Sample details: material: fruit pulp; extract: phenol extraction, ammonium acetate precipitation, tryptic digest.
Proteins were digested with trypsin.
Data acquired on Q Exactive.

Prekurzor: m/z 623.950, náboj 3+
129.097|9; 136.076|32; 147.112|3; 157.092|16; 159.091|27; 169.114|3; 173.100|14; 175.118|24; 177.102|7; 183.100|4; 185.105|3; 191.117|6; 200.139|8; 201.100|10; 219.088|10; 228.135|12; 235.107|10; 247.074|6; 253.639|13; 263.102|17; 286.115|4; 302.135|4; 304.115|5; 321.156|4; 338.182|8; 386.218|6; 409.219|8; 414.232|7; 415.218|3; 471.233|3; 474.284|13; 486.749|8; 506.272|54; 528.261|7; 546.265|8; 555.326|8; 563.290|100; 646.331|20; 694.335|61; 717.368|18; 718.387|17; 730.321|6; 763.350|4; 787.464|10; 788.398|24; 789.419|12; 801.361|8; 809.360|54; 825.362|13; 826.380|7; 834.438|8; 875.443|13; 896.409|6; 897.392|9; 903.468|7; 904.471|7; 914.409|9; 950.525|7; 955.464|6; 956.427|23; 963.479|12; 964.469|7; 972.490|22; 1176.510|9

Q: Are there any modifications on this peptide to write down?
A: No, nothing to report.

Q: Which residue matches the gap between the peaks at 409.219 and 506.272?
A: With a residue mass of 97.053, proline (P) matches the gap of 97.053.

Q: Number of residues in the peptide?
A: 19 residues long.

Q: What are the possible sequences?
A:
1. VGAWGGNGGSAFDMGPAYR (0.99)

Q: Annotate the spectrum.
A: 136.076 (imm Y), 159.091 (imm W), 175.118 (y1), 200.139 (a3), 228.135 (b3), 235.107 (internal AY), 247.074 (internal DM), 253.639 (y4++), 263.102 (internal FD), 286.115 (internal GGNG), 321.156 (y2-NH3), 338.182 (y2), 409.219 (y3), 471.233 (b5), 506.272 (y4), 528.261 (b6), 546.265 (y5-NH3), 563.290 (y5), 694.335 (y6), 809.360 (y7), 825.362 (b10-H2O), 896.409 (b11-H2O), 897.392 (b11-NH3), 914.409 (b11), 956.427 (y8), 1176.510 (b13)

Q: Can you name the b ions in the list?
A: b3, b5, b6, b11 and b13.